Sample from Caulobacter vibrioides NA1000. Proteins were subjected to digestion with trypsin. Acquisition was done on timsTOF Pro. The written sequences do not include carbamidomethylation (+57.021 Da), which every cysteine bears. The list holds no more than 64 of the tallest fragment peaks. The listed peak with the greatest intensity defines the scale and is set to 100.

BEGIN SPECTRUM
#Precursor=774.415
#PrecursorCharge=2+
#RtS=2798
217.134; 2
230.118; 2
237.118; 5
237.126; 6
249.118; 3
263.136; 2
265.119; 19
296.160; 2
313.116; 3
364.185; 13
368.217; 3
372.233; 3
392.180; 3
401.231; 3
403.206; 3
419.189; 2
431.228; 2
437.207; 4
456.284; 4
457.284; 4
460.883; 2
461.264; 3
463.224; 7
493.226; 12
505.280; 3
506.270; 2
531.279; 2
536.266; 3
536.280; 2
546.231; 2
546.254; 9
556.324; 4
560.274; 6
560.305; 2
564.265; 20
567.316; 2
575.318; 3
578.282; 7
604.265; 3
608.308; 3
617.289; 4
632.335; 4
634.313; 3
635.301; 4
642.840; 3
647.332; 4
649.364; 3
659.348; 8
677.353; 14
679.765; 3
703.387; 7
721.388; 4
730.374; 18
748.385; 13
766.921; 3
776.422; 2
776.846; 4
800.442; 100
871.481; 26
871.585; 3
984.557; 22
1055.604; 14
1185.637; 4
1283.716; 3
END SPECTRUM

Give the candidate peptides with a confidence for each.
- TYVEALAPFGLNPR (99%)

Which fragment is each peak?
237.126 a2, 265.119 b2, 364.185 b3, 392.180 internal YVE, 493.226 b4, 546.254 b5-H2O, 556.324 y5, 564.265 b5, 659.348 b6-H2O, 677.353 b6, 703.387 y6, 730.374 b7-H2O, 748.385 b7, 800.442 y7, 871.481 y8, 984.557 y9, 1055.604 y10, 1283.716 y12